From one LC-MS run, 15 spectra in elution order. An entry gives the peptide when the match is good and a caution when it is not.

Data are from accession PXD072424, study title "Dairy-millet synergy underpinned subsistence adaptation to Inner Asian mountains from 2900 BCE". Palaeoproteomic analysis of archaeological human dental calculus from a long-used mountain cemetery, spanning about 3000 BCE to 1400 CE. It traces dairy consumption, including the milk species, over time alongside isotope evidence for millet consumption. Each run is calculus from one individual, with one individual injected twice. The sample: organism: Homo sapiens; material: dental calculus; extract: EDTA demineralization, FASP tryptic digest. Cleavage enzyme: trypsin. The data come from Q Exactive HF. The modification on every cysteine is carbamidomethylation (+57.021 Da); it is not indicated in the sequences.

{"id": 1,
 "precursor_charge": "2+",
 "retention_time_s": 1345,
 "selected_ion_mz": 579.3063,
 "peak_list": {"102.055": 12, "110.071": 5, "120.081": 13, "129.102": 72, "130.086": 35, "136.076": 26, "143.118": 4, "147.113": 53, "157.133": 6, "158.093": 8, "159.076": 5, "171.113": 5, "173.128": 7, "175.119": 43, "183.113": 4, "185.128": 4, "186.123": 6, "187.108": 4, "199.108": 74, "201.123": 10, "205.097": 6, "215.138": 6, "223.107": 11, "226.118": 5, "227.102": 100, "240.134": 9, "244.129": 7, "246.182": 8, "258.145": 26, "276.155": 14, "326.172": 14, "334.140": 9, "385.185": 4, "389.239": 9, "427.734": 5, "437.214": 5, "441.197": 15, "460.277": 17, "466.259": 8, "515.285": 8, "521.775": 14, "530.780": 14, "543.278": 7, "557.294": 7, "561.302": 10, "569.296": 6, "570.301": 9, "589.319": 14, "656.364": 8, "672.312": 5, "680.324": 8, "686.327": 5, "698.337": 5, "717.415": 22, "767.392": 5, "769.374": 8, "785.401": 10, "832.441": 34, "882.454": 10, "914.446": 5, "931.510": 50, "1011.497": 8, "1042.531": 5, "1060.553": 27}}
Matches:
- PEVDKEALEK [99%]
Modifications: none | Molecular formula: C50H84N12O19 | Cleavages seen: 9 of 9 | Order not fixed by the main ion series: none
Peaks accounted for: b(2) 227.102; a(2) 199.108; y(1)-H2O 129.102; y(1) 147.113; y(8) 931.510; y(1)-NH3 130.086; y(7) 832.441; y(9) 1060.553; y(2)-H2O 258.145; y(6) 717.415; y(4) 460.277; b(4) 441.197; y(9) 2+ 530.780; y(2) 276.155; y(9)-H2O 2+ 521.775; y(5) 589.319; b(3) 326.172; E immonium 102.055; b(8) 882.454; precursor-H2O 2+ 570.301; y(3) 389.239; b(7) 769.374; y(8) 2+ 466.259; b(6)-H2O 680.324; b(9) 1011.497; int DK 244.129; int AL-CO 157.133; b(5) 569.296; b(6) 698.337; int AL 185.128

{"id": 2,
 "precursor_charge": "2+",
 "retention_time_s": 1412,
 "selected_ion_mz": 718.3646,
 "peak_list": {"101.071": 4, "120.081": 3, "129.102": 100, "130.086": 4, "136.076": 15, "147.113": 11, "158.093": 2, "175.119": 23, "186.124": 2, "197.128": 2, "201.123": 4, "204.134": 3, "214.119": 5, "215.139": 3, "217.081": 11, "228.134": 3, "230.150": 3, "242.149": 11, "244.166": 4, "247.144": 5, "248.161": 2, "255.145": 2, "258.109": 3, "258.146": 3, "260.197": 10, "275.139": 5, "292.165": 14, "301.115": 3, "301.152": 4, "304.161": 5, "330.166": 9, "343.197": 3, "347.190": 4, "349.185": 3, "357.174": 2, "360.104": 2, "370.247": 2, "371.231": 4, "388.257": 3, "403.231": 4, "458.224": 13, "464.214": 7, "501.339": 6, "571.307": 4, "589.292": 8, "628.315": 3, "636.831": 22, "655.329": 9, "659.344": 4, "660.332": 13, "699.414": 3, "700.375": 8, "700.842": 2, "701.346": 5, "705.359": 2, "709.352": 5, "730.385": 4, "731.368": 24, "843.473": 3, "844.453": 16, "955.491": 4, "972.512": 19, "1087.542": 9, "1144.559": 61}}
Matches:
- YKGDQLAAGQ[Deamidated]VER [98%]
Modifications: deamidation on Q10 | Molecular formula: C61H98N18O22 | Cleavages seen: 11 of 12 | Order not fixed by the main ion series: G9-Q10
Peaks accounted for: y(11) 1144.559; y(7) 731.368; y(1) 175.119; y(12) 2+ 636.831; y(9) 972.512; y(8) 844.453; Y immonium 136.076; b(2) 292.165; y(6) 660.332; int QL 242.149; y(10) 1087.542; y(5) 589.292; b(4) 464.214; b(2)-NH3 275.139; precursor-H2O 2+ 709.352; y(2) 304.161; Q immonium 101.071; int KGD 301.152; y(3) 403.231; y(9)-NH3 955.491; int AGQ[Deamidated] 258.109; b(3) 349.185; int GDQ 301.115; y(12)-NH3 2+ 628.315; int DQL 357.174; y(1)-NH3 158.093; int KG 186.124; b(6) 705.359

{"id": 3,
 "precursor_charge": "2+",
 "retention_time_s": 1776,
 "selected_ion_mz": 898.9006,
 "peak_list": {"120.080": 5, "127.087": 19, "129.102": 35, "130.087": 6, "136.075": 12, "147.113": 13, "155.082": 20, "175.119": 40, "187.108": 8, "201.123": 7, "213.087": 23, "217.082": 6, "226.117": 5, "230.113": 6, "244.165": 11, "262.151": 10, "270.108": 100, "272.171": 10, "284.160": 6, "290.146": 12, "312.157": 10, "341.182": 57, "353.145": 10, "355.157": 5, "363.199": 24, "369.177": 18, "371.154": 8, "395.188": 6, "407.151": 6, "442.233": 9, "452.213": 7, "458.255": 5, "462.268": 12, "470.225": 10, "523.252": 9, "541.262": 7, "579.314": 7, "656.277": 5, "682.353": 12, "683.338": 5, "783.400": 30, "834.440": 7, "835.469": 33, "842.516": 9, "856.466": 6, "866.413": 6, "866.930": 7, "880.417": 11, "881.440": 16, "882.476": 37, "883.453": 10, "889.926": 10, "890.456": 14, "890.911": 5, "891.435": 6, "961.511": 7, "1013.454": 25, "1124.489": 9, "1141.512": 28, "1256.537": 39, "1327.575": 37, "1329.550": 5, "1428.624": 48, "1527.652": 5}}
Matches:
- GPDVTADQN[Deamidated]DTGYVTSR [98%]
Modifications: deamidation on N9 | Molecular formula: C73H113N21O32 | Cleavages seen: 13 of 16 | Order not fixed by the main ion series: G1-P2, N9-D10, G12-Y13
Peaks accounted for: b(3) 270.108; a(4) 341.182; y(13) 1428.624; y(1) 175.119; y(11) 1256.537; y(12) 1327.575; y(7) 783.400; y(10) 1141.512; y(9) 1013.454; y(3) 363.199; int PD 213.087; b(2) 155.082; a(2) 127.087; b(4) 369.177; y(4) 462.268; Y immonium 136.075; y(6) 682.353; y(8)-H2O 880.417; b(5) 470.225; y(2) 262.151; int PDV 312.157; y(10)-NH3 1124.489; b(6)-H2O 523.252; a(5) 442.233; int VT 201.123; b(5)-H2O 452.213; b(6) 541.262; int DT 217.082

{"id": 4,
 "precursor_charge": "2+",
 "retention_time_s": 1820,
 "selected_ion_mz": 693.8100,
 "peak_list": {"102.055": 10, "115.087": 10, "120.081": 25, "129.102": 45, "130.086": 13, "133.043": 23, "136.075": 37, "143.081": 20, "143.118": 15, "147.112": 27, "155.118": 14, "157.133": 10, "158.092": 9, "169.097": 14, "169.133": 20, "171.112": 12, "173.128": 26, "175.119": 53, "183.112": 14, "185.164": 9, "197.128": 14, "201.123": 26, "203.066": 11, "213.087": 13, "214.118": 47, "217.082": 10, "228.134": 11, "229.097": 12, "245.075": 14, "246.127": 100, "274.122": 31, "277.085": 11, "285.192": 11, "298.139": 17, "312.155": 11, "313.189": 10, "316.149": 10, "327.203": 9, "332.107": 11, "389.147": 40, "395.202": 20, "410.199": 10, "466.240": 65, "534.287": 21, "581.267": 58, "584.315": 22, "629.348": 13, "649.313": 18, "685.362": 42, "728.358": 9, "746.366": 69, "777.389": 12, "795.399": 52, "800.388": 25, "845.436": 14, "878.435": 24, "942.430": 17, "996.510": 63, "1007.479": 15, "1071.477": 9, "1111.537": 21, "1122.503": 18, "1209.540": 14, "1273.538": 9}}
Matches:
- LSN[Deamidated]EM[Oxidation]TLDAGYR [99%]
Modifications: deamidation on N3 and oxidation on M5 | Molecular formula: C57H91N15O23S | Cleavages seen: 9 of 11 | Order not fixed by the main ion series: T6-L7, G10-Y11
Peaks accounted for: y(4) 466.240; y(5) 581.267; y(1) 175.119; y(7) 795.399; Y immonium 136.075; a(2) 173.128; b(2) 201.123; y(8)-CH4SO 878.435; y(3) 395.202; y(10)-CH4SO 1122.503; y(8) 942.430; b(3)-H2O 298.139; y(9)-CH4SO 1007.479; b(2)-H2O 183.112; y(11)-CH4SO 1209.540; y(7)-H2O 777.389; int SN[Deamidated]E 332.107; b(3) 316.149; E immonium 102.055; y(9) 1071.477; y(11) 1273.538; y(1)-NH3 158.092

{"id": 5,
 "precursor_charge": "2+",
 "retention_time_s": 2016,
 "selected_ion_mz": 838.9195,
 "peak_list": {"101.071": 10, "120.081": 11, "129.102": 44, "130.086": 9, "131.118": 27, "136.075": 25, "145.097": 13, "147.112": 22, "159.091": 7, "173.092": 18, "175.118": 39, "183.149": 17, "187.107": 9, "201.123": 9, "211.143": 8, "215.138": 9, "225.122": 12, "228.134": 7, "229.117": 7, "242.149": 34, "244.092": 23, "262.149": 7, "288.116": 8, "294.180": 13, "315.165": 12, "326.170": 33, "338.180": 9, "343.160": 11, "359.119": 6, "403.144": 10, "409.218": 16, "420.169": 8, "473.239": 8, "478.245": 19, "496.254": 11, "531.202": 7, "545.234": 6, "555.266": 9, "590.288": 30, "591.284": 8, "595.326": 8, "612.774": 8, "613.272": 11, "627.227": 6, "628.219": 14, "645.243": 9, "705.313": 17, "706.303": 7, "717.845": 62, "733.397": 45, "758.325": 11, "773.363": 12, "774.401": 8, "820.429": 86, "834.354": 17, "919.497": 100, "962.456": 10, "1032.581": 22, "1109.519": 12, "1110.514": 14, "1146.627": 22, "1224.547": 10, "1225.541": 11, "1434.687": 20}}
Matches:
- LQPLDFKENAEQ[Deamidated]SR via the M+1 peak [90%]
Modifications: deamidation on Q12 | Molecular formula: C72H114N20O26 | Cleavages seen: 9 of 13 | Order not fixed by the main ion series: L1-Q2, P3-L4, A10-Q12
Peaks accounted for: y(12) 2+ 717.845; y(1) 175.118; b(2) 242.149; int PLD 326.170; y(12) 1434.687; y(6) 705.313; y(7) 834.354; y(9) M+1 1110.514; b(2)-NH3 225.122; y(9) 1109.519; y(13)-NH3 2+ 773.363; y(10) M+1 1225.541; y(10) 2+ M+1 613.272; F immonium 120.081; y(8) 962.456; Q immonium 101.071; y(10) 1224.547; y(9) 2+ 555.266; y(10) 2+ 612.774; int PLDF 473.239; y(5) 591.284; y(2) 262.149

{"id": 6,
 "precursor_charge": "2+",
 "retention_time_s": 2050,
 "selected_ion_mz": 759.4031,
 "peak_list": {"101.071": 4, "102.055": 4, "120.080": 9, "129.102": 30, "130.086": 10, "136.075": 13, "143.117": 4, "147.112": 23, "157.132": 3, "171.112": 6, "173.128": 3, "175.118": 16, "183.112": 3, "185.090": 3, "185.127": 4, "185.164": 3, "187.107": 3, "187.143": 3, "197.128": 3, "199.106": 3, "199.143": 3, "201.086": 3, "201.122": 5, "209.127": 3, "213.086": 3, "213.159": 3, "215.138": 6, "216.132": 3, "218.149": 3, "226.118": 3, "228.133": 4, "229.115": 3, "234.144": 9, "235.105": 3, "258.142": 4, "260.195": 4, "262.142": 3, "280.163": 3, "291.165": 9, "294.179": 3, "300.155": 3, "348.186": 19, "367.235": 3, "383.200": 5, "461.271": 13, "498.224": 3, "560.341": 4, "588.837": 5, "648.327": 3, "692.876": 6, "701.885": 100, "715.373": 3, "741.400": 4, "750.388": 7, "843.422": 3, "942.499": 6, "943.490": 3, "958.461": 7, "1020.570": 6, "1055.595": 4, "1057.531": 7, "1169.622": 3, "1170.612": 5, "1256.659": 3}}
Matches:
- DPERPYTVVLGGSK [99%]
Modifications: none | Molecular formula: C67H108N18O22 | Cleavages seen: 10 of 13 | Order not fixed by the main ion series: P5-V8
Peaks accounted for: y(13) 2+ 701.885; y(1)-H2O 129.102; y(1) 147.112; y(4) 348.186; Y immonium 136.075; y(5) 461.271; y(1)-NH3 130.086; y(2) 234.144; y(3) 291.165; precursor-H2O 2+ 750.388; b(9) 1057.531; b(8) 958.461; y(10) 1020.570; y(13)-H2O 2+ 692.876; int LG 171.112; int TV 201.122; y(11) 2+ 588.837; b(10) 1170.612; int PER 383.200; y(6) 560.341; E immonium 102.055; int LGG 228.133; int LG-CO 143.117; int VL-CO 185.164; b(2) 213.086; y(2)-H2O 216.132; a(2) 185.090; int VL 213.159; b(4) 498.224; int TV-CO 173.128; int VV 199.143; int TV-H2O 183.112

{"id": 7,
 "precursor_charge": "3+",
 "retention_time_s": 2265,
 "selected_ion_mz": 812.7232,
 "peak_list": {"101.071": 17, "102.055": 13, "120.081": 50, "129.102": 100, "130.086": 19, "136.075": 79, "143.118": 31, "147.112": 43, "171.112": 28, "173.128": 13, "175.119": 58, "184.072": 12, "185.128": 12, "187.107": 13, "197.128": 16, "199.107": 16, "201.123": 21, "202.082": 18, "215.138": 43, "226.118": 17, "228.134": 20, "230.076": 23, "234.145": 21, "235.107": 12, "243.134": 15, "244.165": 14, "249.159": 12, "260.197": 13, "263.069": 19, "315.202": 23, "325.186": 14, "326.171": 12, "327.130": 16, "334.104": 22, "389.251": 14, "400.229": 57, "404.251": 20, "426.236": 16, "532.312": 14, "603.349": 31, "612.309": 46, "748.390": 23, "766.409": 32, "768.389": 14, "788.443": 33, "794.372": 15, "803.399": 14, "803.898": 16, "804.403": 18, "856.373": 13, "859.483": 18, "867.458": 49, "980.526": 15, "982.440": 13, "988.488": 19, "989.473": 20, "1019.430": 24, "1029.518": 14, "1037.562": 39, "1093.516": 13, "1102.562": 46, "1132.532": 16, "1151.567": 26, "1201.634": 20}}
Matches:
- NDPQGEKN[Deamidated]TEDGIGLTYAQGLSK [60%]
- NDPQGEKNTEDGIGLTYAQGLSK via the M+1 peak [15%]
- NDPQ[Deamidated]GEKNTEDGIGLTYAQGLSK [15%]
Either deamidation, or the instrument picked a heavier isotope.
Peaks accounted for for the first candidate: y(1)-H2O 129.102; Y immonium 136.075; y(8) 867.458; y(1) 147.112; y(10) 1037.562; y(7) 766.409; y(6) 603.349; b(2) 230.076; y(7)-H2O 748.390; y(2) 234.145; int GIG 228.134; y(4) 404.251; y(1)-NH3 130.086; a(2) 202.082; Q immonium 101.071; b(3) 327.130; y(15)-NH3 2+ 768.389; y(5) 532.312; E immonium 102.055

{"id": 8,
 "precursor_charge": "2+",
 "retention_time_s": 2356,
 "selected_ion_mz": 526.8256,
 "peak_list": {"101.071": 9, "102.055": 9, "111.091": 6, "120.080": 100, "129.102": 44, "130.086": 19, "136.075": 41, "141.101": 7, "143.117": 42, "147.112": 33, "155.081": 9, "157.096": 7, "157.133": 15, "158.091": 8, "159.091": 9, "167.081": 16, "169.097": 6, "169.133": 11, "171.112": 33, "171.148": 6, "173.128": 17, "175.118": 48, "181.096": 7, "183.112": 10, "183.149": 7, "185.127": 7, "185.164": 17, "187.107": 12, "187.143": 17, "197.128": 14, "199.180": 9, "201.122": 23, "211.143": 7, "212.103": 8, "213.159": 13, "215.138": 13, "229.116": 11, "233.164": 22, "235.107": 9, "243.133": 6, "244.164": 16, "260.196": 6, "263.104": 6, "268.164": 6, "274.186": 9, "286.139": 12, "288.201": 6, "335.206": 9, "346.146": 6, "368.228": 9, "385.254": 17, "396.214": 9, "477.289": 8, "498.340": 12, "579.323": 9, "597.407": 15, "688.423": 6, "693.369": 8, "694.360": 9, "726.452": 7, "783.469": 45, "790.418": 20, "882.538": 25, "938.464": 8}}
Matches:
- AVPGEVIPIR via the M+2 peak [99%]
Modifications: none | Molecular formula: C48H83N13O13 | Cleavages seen: 8 of 9 | Order not fixed by the main ion series: A1-V2
Peaks accounted for: y(1) 175.118; y(7) 783.469; a(2) 143.117; b(2) 171.112; y(3) 385.254; y(5) 597.407; int GEV 286.139; y(4) 498.340; E immonium 102.055; y(3)-NH3 368.228; y(1)-NH3 158.091; y(6) 726.452; y(2) 288.201; b(3) 268.164

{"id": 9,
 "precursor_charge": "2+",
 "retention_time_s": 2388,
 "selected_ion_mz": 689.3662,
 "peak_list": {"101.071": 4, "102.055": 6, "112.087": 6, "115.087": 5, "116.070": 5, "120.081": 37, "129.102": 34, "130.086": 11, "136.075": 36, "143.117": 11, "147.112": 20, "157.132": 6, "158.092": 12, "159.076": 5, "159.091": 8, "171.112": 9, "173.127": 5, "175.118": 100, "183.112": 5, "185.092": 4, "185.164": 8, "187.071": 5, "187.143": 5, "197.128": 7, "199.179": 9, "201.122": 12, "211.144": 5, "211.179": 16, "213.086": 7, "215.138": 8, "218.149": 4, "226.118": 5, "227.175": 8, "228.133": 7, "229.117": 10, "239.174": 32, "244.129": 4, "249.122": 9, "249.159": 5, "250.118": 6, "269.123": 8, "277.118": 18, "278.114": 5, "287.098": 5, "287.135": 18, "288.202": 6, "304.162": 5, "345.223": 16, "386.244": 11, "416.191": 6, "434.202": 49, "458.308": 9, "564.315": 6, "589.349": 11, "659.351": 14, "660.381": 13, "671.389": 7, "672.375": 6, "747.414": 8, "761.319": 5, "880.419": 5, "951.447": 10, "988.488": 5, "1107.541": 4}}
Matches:
- VGLGVAYENELGR via the M+1 peak [98%]
Modifications: none | Molecular formula: C60H97N17O20 | Cleavages seen: 6 of 12 | Order not fixed by the main ion series: V1-L3, G4-V5, E8-E10, L11-G12
Peaks accounted for: y(1) 175.118; Y immonium 136.075; a(2) 129.102; y(3) 345.223; b(7) 660.381; y(1)-NH3 158.092; y(8) 951.447; int GLG 228.133; R-NH3 immonium 112.087; E immonium 102.055; y(7) 880.419; y(10) 1107.541

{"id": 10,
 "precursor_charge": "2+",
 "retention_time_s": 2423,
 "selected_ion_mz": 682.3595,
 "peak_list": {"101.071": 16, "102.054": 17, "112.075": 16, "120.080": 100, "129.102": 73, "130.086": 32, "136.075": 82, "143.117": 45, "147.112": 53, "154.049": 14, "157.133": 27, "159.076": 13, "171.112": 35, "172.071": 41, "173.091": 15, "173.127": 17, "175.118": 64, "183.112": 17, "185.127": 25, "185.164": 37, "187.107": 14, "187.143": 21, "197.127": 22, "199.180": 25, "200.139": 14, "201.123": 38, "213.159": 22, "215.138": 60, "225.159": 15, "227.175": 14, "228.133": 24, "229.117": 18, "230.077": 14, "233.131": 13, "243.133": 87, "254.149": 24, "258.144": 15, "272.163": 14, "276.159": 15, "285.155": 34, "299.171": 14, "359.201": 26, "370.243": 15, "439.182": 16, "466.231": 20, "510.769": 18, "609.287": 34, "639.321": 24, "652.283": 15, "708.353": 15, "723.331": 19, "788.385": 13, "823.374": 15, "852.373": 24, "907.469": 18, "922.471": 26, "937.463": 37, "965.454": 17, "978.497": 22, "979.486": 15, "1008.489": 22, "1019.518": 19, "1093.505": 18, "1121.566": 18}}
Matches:
- GLVGAIEAADAM[Oxidation]TK via the M+1 peak [90%]
Modifications: oxidation on M12 | Molecular formula: C57H99N15O21S | Cleavages seen: 7 of 13 | Order not fixed by the main ion series: G1-L2, G4-A5, A8-D10, A11-T13
Peaks accounted for: y(1)-H2O 129.102; y(1) 147.112; a(2) 143.117; b(2) 171.112; y(1)-NH3 130.086; y(8) 852.373; y(4) 466.231; y(7) 723.331; y(11) 1093.505; E immonium 102.054; y(9) 965.454

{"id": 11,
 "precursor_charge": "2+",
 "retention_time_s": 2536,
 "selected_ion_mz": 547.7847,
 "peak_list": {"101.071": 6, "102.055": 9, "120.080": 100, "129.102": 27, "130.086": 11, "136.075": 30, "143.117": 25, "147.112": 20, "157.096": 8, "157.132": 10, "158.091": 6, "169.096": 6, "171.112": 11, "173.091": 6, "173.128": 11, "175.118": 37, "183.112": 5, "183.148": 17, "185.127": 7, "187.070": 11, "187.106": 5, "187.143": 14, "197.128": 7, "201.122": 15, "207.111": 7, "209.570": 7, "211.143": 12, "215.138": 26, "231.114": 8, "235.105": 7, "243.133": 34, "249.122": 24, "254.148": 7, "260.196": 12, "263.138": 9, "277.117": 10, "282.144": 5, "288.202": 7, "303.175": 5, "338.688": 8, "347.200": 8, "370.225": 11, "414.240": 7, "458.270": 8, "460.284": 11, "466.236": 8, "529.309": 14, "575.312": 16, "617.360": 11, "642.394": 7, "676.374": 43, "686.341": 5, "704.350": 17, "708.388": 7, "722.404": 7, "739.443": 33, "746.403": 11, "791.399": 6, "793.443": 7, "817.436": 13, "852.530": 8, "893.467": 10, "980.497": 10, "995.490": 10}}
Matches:
- VGFDPLYGAR [99%]
Modifications: none | Molecular formula: C51H75N13O14 | Cleavages seen: 7 of 9 | Order not fixed by the main ion series: P5-L6, G8-A9
Peaks accounted for: F immonium 120.080; y(6) 676.374; y(1) 175.118; Y immonium 136.075; a(2) 129.102; y(9) 995.490; b(2) 157.096; y(6) 2+ 338.688; y(4) 466.236; y(1)-NH3 158.091; y(7) 791.399; y(3) 303.175

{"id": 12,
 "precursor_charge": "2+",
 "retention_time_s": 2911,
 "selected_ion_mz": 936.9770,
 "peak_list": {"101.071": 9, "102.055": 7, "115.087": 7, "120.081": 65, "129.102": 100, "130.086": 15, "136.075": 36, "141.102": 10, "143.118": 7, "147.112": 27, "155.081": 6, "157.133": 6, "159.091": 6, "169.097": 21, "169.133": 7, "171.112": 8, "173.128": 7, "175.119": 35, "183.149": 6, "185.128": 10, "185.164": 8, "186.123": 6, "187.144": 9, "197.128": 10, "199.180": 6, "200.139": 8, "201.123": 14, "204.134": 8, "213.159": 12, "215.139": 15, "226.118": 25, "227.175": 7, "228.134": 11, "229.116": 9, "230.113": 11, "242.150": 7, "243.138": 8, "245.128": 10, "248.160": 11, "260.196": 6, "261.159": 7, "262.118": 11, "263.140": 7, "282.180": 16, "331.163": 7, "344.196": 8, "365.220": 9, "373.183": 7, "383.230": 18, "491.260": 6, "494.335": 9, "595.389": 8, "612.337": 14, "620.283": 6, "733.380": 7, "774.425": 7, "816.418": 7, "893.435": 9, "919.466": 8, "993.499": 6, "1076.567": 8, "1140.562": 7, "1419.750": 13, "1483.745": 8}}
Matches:
- FNKPFVFLM[Oxidation]IEQ[Deamidated]NTK [75%]
- FNKPFVFLM[Oxidation]IEQN[Deamidated]TK [20%]
The peaks do not settle the modification site.
Peaks accounted for for the first candidate: y(1)-H2O 129.102; F immonium 120.081; y(1) 147.112; y(1)-NH3 130.086; y(12)-CH4SO 1419.750; y(2) 248.160; b(2) 262.118; y(12) 1483.745; y(3)-H2O 344.196; y(9)-CH4SO 1076.567; y(6) 733.380; E immonium 102.055; b(3)-NH3 373.183; y(9) 1140.562; y(8) 993.499; y(5) 620.283

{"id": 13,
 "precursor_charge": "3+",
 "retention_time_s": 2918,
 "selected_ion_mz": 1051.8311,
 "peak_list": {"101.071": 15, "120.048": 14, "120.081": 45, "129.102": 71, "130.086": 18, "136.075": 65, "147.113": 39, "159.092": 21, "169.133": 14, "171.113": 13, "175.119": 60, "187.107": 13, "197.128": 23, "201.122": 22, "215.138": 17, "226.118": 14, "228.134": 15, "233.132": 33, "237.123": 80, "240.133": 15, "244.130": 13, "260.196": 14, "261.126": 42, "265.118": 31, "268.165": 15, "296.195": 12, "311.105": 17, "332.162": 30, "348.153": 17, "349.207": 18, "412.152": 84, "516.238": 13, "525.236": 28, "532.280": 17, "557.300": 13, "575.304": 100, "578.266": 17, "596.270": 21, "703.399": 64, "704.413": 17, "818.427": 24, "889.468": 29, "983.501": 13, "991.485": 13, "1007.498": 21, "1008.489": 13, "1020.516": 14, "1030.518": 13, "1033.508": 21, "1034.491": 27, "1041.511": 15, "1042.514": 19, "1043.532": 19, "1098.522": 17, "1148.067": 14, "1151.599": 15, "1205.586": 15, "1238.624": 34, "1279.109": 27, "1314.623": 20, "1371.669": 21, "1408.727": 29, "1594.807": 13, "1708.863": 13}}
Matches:
- TYM[Oxidation]LAFDVN[Deamidated]DEKNWGLSVYADKPETTK via the M+1 peak [80%]
- TYM[Oxidation]LAFDVNDEKN[Deamidated]WGLSVYADKPETTK via the M+1 peak [10%]
Peaks accounted for for the first candidate: y(5) 575.304; b(3) 412.152; a(2) 237.123; y(1)-H2O 129.102; Y immonium 136.075; y(6) 703.399; F immonium 120.081; int M[Oxidation]L 261.126; y(1) 147.113; y(11) 1238.624; int M[Oxidation]L-CO 233.132; b(2) 265.118; int M[Oxidation]LA 332.162; y(13) 1408.727; y(8) 889.468; b(4) 525.236; y(22) 2+ 1279.109; y(7) 818.427; int LS 201.122; W immonium 159.092; b(5) 596.270; y(23) 2+ 1314.623; y(3) 349.207; y(1)-NH3 130.086; b(3)-CH4SO 348.153; b(5)-H2O 578.266; int YM[Oxidation] 311.105; y(19) 2+ 1098.522; y(10) 1151.599; y(21) 2+ 1205.586; y(20) 2+ 1148.067; int DK 244.130; y(14) 1594.807; y(5)-H2O 557.300; y(17) 2+ 983.501; int GL 171.113; int SV 187.107; y(15) 1708.863

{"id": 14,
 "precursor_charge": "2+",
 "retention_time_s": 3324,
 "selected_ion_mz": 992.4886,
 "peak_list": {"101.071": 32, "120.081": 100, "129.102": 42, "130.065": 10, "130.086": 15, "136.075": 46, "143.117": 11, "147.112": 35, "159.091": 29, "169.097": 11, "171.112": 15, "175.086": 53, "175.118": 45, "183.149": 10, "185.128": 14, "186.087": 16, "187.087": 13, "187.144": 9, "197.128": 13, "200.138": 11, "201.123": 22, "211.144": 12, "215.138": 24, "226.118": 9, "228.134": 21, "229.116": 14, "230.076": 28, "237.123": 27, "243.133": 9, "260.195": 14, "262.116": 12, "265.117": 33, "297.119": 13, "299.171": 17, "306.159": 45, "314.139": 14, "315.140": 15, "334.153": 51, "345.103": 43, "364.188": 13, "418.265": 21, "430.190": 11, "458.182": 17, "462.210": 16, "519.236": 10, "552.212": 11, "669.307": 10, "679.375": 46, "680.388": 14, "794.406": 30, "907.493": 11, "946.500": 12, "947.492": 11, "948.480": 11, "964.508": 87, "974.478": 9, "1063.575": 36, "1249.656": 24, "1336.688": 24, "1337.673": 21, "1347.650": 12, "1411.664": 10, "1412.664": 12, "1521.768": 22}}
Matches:
- FWQGQSWVGLDGGFGTIK via the M+1 peak [98%]
Modifications: none | Molecular formula: C94H131N23O25 | Cleavages seen: 13 of 17 | Order not fixed by the main ion series: F1-W2, G12-F14, G15-T16
Peaks accounted for: F immonium 120.081; y(10) 964.508; b(2) 334.153; y(7) 679.375; a(2) 306.159; y(1)-H2O 129.102; y(11) 1063.575; y(1) 147.112; Q immonium 101.071; y(8) 794.406; W immonium 159.091; int DGG 230.076; y(13) 1336.688; int TI 215.138; y(12) 1249.656; int LD-CO 201.123; y(15) 1521.768; y(4) 418.265; b(3) 462.210; int QG 186.087; int GL 171.112; y(1)-NH3 130.086; int LD 229.116; y(2) 260.195; int TI-H2O 197.128; int GGF 262.116; y(10)-H2O 946.500; int GL-CO 143.117; y(9) 907.493; b(4) 519.236; int TI-CO 187.144

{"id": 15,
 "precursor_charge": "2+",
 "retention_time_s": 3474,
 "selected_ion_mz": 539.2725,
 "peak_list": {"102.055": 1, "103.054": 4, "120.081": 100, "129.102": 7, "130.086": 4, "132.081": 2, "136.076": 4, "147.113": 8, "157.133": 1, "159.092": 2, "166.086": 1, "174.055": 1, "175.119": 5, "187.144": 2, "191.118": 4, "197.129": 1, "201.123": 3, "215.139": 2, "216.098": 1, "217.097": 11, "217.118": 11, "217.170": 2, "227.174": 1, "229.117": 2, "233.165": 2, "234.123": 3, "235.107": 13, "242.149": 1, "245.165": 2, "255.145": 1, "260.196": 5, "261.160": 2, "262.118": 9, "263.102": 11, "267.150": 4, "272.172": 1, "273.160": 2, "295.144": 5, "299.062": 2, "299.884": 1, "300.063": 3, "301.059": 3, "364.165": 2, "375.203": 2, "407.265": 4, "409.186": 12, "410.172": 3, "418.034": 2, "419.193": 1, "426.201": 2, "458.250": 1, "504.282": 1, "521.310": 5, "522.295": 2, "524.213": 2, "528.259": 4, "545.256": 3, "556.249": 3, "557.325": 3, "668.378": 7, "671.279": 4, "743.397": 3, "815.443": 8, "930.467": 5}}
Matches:
- FN[Deamidated]FFNFLK [99%]
Modifications: deamidation on N2 | Molecular formula: C56H72N10O12 | Cleavages seen: 7 of 7 | Order not fixed by the main ion series: none
Peaks accounted for: F immonium 120.081; a(2) 235.107; int FFN 409.186; b(2) 263.102; int FN 262.118; y(1) 147.113; y(6) 815.443; y(5) 668.378; y(1)-H2O 129.102; y(7) 930.467; y(2) 260.196; y(4) 521.310; int FF 295.144; y(1)-NH3 130.086; y(3) 407.265; int FF-CO 267.150; b(5) 671.279; b(3) 410.172; int FN-CO 234.123; int N[Deamidated]FFN 524.213; y(4) 2+ 261.160; int NFL 375.203; y(4)-NH3 504.282